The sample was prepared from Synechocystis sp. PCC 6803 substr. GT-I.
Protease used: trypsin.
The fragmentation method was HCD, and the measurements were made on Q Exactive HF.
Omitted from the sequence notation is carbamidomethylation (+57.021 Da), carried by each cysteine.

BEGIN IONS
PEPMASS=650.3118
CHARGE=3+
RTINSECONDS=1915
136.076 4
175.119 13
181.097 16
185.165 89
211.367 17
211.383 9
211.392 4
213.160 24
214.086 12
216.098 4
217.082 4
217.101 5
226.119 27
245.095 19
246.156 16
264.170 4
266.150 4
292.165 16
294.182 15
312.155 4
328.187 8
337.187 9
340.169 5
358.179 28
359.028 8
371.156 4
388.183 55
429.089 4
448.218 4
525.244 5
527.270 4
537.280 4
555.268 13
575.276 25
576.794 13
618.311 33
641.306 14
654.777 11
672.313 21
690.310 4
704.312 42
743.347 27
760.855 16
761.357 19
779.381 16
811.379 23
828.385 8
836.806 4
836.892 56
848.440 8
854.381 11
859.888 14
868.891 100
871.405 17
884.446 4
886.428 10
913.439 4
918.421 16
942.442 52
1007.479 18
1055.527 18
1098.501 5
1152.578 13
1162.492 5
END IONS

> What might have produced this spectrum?
LVDTLVERGEM(+15.99)N(+0.98)AEEAR (almost certain, 99%)

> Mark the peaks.
y_1 at 175.119, y_2 at 246.156, y_5 at 575.276, y_6 at 690.310, y_11++ at 654.777, y_12++ at 704.312, y_13++ at 760.855, y_14++ at 811.379, y_15++ at 868.891, y_16++ at 918.421, b_2 at 213.160, b_3 at 328.187, y_12-CH4SO++ at 672.313, y_14-CH4SO++ at 779.381, y_15-CH4SO++ at 836.892, y_15-H2O++ at 859.888, y_16-CH4SO++ at 886.428, a_2 at 185.165, int(DT) at 217.082, y_13++ isotope at 761.357